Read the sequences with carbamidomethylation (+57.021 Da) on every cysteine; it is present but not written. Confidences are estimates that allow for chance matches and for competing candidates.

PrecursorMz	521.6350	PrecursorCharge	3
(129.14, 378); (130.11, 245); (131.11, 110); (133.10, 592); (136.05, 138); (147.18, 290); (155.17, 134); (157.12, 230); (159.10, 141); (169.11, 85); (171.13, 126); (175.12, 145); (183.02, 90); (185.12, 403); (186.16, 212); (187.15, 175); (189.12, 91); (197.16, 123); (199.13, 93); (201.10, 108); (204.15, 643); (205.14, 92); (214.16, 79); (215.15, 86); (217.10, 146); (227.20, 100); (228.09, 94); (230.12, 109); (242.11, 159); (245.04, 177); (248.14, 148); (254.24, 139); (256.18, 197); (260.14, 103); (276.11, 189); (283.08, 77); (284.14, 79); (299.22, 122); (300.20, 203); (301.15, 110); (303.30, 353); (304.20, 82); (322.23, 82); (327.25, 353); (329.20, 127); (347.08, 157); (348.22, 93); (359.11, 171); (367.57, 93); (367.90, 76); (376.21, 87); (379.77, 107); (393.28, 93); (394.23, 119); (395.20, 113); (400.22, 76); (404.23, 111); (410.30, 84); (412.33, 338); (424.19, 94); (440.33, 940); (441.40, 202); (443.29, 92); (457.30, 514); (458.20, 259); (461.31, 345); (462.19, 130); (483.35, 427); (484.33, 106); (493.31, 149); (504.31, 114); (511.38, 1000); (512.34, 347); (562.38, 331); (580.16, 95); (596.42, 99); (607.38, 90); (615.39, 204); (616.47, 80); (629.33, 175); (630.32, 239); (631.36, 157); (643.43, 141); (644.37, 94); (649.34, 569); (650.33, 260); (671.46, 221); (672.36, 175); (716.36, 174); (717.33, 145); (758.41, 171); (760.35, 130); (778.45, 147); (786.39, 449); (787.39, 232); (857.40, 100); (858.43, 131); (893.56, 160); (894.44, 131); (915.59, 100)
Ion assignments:
  204.15 y(2)
  457.30 y(5)
  129.14 y(1)-H2O or b(2)^2+
  303.30 y(3)
  147.18 y(1)
  615.39 y(7)
  716.36 y(8) or b(6)-H2O
  493.31 b(4)
  394.23 b(3)
  376.21 b(3)-H2O
  616.47 y(7) M+1
  367.90 b(6)^2+
Proposed sequence: KQHVLQLTGTPGVGK, confident
PTMs: none | Elemental formula: C69H119N21O20 | Precursor mass error: -6.9 ppm | Intensity explained: 16% | Measured neutral mass: 1561.883 Da | Order not shown by the fragments: K1-H3, L5-Q6, L7-T8, G9-T10, P11-G12

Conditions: Source organism: Prymnesium parvum. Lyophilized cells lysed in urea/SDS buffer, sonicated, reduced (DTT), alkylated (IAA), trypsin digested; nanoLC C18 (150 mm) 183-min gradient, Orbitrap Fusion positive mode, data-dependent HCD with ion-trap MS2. Sample details: strain: 12B1; material: lyophilized cell pellet; extract: tryptic peptides (urea/SDS lysate). Cleavage enzyme: trypsin. Spectra were recorded on Orbitrap Fusion using HCD fragmentation. Fragment m/z values are accurate only to about 0.5.